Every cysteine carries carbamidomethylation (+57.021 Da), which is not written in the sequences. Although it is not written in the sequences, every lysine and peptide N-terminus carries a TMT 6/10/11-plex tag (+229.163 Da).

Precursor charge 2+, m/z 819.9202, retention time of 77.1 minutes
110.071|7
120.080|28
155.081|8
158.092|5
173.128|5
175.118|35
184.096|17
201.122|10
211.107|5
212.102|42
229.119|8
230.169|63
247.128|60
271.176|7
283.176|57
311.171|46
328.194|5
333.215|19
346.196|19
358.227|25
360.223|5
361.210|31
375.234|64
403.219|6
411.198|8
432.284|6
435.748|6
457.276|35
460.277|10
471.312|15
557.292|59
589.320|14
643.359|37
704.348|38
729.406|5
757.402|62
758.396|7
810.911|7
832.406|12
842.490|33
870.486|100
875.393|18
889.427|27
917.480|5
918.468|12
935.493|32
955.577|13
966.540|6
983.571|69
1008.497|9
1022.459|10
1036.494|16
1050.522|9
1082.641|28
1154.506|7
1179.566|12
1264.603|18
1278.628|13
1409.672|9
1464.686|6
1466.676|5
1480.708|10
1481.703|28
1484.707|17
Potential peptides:
#1 MVEDQGFLDSLR - 0.99
Mods: only the fixed ones; Explained intensity: 35%; Bonds covered: 9 of 11; Measured neutral mass: 1637.826 Da
Fragment matches: 120.080 is F immonium, 158.092 is y1-NH3, 175.118 is y1, 230.169 is cleaved tag, 271.176 is y2-NH3, 333.215 is a1, 361.210 is b1, 375.234 is y3, 432.284 is a2, 460.277 is b2, 589.320 is b3, 704.348 is b4, 810.911 is parent-H2O^2+, 832.406 is b5, 889.427 is b6, 917.480 is y8-H2O, 918.468 is y8-NH3, 935.493 is y8, 1008.497 is a7, 1036.494 is b7, 1050.522 is y9, 1179.566 is y10, 1264.603 is b9, 1278.628 is y11

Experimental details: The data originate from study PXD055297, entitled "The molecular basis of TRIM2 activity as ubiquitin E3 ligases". Species in the dataset: Homo sapiens and Mus musculus. Experimental condition: method: TMT isobaric labelling, high pH reversed-phase fractionation, nanoLC-MS/MS DDA; fraction: fraction 10. Digestion of the proteins employed trypsin. Fragmentation: HCD.